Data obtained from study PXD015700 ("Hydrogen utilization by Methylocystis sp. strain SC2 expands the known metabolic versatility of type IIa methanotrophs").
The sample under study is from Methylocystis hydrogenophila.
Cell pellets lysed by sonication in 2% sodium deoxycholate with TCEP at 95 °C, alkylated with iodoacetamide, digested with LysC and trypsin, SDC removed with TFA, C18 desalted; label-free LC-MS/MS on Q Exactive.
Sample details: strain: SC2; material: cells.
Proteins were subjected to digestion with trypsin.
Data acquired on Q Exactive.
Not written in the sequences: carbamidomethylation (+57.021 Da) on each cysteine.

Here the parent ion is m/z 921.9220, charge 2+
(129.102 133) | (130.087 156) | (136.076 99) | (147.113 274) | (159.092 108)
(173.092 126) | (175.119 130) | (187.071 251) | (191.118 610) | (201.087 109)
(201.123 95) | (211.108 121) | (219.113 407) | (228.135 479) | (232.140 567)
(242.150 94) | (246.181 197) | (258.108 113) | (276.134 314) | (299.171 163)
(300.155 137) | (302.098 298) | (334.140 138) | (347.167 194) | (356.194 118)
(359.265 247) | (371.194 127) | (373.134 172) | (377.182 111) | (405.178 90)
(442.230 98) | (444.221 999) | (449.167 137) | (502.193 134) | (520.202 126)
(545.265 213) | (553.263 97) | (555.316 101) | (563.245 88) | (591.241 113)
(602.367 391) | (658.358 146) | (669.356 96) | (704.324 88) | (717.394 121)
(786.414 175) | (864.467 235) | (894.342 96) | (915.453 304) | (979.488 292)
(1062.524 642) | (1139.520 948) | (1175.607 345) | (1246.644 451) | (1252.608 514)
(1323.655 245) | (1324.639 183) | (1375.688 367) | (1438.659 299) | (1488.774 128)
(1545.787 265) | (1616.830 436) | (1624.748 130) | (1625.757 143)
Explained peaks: y1 +K 147.113, y2 +V 246.181, y3 +L 359.265, y5 +GW 602.367, y6 +D 717.394, y7 +F 864.467, y8 +D 979.488, y9 +C 1139.520, y10 +L 1252.608, y11 +A 1323.655, y12 +D 1438.659, y14 +GE 1624.748, b2 +AF 219.113, b3 +G 276.134, b4 +E 405.178, b5 +D 520.202, b6 +A 591.241, b7 +L 704.324, y1-H2O 129.102, y1-NH3 130.087, b5-H2O 502.193, a2 191.118, a4 377.182, a6 563.245, int(DAL) 300.155, int(GED) 302.098, int(FGE) 334.140, int(GEDA) 373.134, int(FGED) 449.167, immonium W 159.092, y14 13C 1625.757
Suggested sequence: AFGEDALCDFDGWLVK
Chance of being right: 99%
Modifications: only the fixed ones | Matched intensity: 48% | Bond coverage: 13 of 15 | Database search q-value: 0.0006 | Precursor neutral mass: 1841.829 Da